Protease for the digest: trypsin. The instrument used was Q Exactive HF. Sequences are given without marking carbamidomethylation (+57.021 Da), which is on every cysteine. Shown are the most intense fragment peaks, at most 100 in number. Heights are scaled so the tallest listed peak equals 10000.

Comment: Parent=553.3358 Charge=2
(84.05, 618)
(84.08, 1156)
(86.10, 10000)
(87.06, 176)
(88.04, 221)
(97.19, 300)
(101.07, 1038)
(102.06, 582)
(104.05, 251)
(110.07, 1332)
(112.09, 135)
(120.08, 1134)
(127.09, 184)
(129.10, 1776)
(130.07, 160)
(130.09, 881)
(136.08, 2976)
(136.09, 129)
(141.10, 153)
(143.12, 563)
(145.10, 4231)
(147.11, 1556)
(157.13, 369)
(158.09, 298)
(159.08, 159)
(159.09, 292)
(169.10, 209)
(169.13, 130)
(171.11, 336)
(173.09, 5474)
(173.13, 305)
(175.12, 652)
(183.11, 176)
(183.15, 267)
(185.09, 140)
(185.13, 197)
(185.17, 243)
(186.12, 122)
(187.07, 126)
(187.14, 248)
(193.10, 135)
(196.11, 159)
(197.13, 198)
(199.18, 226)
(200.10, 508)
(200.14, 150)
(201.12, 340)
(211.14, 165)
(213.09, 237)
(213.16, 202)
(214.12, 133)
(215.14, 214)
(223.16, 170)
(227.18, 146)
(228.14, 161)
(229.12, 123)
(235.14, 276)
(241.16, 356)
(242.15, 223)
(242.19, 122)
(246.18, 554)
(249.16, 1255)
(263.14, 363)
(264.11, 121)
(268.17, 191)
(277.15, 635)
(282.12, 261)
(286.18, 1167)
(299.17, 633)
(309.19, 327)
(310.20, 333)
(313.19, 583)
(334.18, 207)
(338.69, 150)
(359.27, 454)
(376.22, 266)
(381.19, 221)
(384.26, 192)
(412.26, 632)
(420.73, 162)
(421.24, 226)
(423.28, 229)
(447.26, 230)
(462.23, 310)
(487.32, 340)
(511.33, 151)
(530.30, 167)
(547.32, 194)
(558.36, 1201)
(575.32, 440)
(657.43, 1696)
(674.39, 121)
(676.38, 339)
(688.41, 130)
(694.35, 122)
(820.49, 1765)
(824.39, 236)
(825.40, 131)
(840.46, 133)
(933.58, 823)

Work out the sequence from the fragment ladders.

The precursor at m/z 553.3358 with charge 2+ has a neutral mass of 1104.657 Da.

y fragments, read from the C-terminus, starting with one water and one proton (19.018):
y1 147.11: +128.09 = K
y2 246.18: +99.07 = V
y3 359.27: +113.09 = L/I
y4 487.32: +128.05 = Q
y5 558.36: +71.04 = A
y6 657.43: +99.07 = V
y7 820.49: +163.06 = Y
y8 933.58: +113.09 = L/I
Spacing between the final y ion and MH+: 172.08 = a gap that fits A + T (order open)

b series (read from the N-terminus; start 1.007, a proton):
b2 173.09: +172.08 = a gap that fits A + T (order open)
b3 286.18: +113.09 = L/I

Putting the steps together: <172.08>LYVAQLVK. This is not a full sequence. I and L are not distinguished.

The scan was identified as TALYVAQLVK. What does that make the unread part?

172.08 = TA (calculated 172.085)
Whole peptide: calculated 1104.654 Da, measured 1104.657.

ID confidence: 99%
Ions assigned: y1+ +K = 147.11, y2+ +V = 246.18, y3+ +L = 359.27, y4+ +Q = 487.32, y5+ +A = 558.36, y6+ +V = 657.43, y7+ +Y = 820.49, y8+ +L = 933.58, b2+ +TA = 173.09, b3+ +L = 286.18, y1-H2O+ = 129.10, y1-NH3+ = 130.09, b3-H2O+ = 268.17, b5-H2O+ = 530.30, a2+ = 145.10, int(VA-CO) = 143.12, int(AL-CO) = 157.13, int(VA) = 171.11, int(AL) = 185.13, int(LV-CO) = 185.17, int(AQ) = 200.10, int(LV) = 213.16, int(YV-CO) = 235.14, int(QL) = 242.15, int(LY-CO) = 249.16, int(YV) = 263.14, int(LY) = 277.15, int(VAQ) = 299.17, int(AQL) = 313.19, int(YVA) = 334.18, int(LYV) = 376.22, int(VAQL) = 412.26, int(ALYV) = 447.26, int(YVAQ) = 462.23, immonium Q-NH3 = 84.05, immonium K-NH3 = 84.08, immonium L/I = 86.10, immonium Q = 101.07, immonium Y = 136.08